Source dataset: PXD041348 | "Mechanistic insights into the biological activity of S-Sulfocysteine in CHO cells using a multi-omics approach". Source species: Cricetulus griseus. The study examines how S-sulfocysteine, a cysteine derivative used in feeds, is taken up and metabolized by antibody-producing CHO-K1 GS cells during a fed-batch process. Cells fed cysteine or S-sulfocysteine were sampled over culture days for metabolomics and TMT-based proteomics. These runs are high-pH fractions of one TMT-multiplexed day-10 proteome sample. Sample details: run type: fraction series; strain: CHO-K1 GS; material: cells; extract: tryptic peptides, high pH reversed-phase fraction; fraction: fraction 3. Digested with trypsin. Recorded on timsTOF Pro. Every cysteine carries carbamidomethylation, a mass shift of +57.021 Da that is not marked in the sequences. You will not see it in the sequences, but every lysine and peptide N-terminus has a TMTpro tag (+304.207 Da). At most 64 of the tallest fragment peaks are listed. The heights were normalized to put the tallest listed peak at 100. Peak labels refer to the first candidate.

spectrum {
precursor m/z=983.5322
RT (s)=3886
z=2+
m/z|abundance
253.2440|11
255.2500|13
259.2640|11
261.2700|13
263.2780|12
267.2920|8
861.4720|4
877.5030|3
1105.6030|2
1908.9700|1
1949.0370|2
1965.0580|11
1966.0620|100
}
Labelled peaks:
b6 861.4720
y6 877.5030
y8 1105.6030
p 1966.0620
Likeliest peptide: SQGGVQPMPSQGGK
Probability: 0.60
Alternative assignments: something unlisted [0.40]